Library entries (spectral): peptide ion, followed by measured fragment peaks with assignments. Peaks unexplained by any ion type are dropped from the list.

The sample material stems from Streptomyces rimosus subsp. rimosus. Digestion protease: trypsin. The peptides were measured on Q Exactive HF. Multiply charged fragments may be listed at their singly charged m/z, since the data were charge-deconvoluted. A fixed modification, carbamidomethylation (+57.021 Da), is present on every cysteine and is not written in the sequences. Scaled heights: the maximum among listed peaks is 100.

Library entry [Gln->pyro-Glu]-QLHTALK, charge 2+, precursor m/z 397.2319
[74.061:4.4] immonium T,
[84.045:4.6] a1,
[84.082:81.1] immonium K-NH3,
[86.097:100.0] immonium L/I,
[101.108:3.9] immonium K,
[110.072:77.2] immonium H,
[129.103:87.0] y1-H2O,
[130.087:74.4] y1-NH3,
[147.113:84.2] y1,
[173.093:7.3] internal TA,
[197.129:16.3] a2,
[239.115:7.2] internal HT,
[242.187:3.0] y2-H2O,
[260.198:14.0] y2,
[310.153:5.3] internal HTA,
[331.235:11.5] y3,
[334.189:15.5] a3,
[362.184:35.0] b3,
[423.238:6.3] internal LHTA,
[432.283:28.1] y4,
[435.235:4.5] a4,
[445.221:23.2] b4-H2O,
[463.232:36.3] b4,
[506.273:3.8] a5,
[516.259:49.0] b5-H2O,
[534.269:39.6] b5,
[551.333:12.0] y5-H2O,
[569.342:34.5] y5,
[629.340:2.5] b6-H2O,
[647.357:5.1] b6,
[793.459:38.4] prec
ID confidence: 0.99

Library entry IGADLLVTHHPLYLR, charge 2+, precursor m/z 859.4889
[136.076:11.7] immonium Y,
[171.113:10.1] b2,
[175.120:56.7] y1,
[244.093:11.6] internal GAD,
[357.178:42.7] b4,
[442.270:19.2] a5,
[470.264:35.7] b5,
[583.351:11.2] b6,
[661.406:84.7] y5,
[798.467:59.8] y6,
[935.524:48.7] y7,
[1036.573:100.0] y8,
[1057.583:17.0] b10,
[1135.643:79.0] y9,
[1248.726:46.2] y10,
[1361.816:14.0] y11
ID confidence: 0.99

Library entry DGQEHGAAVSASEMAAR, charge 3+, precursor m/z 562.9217
[158.093:14.8] y1-NH3,
[175.120:100.0] y1,
[258.146:9.4] internal AVS,
[317.194:10.2] y3,
[448.237:23.3] y4,
[577.287:14.7] y5,
[664.312:40.6] y6,
[695.285:12.5] b7,
[735.358:20.5] y7,
[766.313:41.6] b8,
[822.384:23.1] y8,
[847.382:31.7] b9-H2O,
[865.392:13.6] b9,
[934.424:9.8] b10-H2O
ID confidence: 0.99

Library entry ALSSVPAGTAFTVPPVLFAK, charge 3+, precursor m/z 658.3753
[141.103:2.9] internal PA-CO,
[147.113:2.3] y1,
[157.134:17.6] a2,
[169.098:4.2] internal PA,
[169.134:2.6] internal VP-CO,
[185.129:13.1] b2,
[197.129:2.8] internal VP,
[201.124:2.3] y2-NH3,
[218.151:2.3] y2,
[226.119:5.2] internal PAG,
[254.150:2.0] b3-H2O,
[272.158:3.4] b3,
[294.182:6.5] internal VPP,
[310.212:3.1] internal PVL,
[327.167:10.1] internal PAGT,
[341.183:6.0] b4-H2O,
[365.220:4.4] y3,
[398.204:5.3] internal PAGTA,
[407.267:9.1] internal PPVL,
[430.266:2.9] a5,
[440.252:6.9] b5-H2O,
[458.260:2.4] b5,
[478.304:6.1] y4,
[545.274:4.2] internal PAGTAF,
[554.336:7.2] internal PPVLF,
[625.374:6.5] internal PPVLFA,
[674.426:14.4] y6,
[766.410:1.8] b9-H2O,
[771.478:100.0] y7,
[870.548:6.9] y8,
[971.597:6.5] y9,
[1118.668:4.5] y10,
[1497.844:2.8] y15-H2O
ID confidence: 0.99

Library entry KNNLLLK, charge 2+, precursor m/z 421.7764
[84.082:100.0] immonium K-NH3,
[86.097:84.6] immonium L/I,
[87.056:3.7] immonium N,
[129.103:71.4] y1-H2O,
[130.087:25.4] y1-NH3,
[147.113:42.5] y1,
[226.119:5.4] b2-NH3,
[260.198:13.2] y2,
[342.179:11.7] internal NNL,
[373.283:4.0] y3,
[453.246:9.5] b4-NH3,
[470.273:5.4] b4,
[566.333:6.1] b5-NH3,
[583.356:7.6] b5,
[714.450:12.7] y6
ID confidence: 0.95

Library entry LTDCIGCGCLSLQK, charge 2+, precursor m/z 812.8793
[129.101:22.1] y1-H2O,
[133.044:26.1] immonium C(cam),
[147.113:15.8] y1,
[187.144:14.1] a2,
[197.129:11.4] b2-H2O,
[215.139:17.7] b2,
[258.146:10.9] y2-NH3,
[330.165:8.8] b3,
[475.290:14.5] y4,
[490.197:11.7] b4,
[805.419:23.2] y7,
[965.458:25.3] y8,
[1004.478:14.7] y9-H2O,
[1022.478:100.0] y9,
[1135.564:18.2] y10
ID confidence: 0.99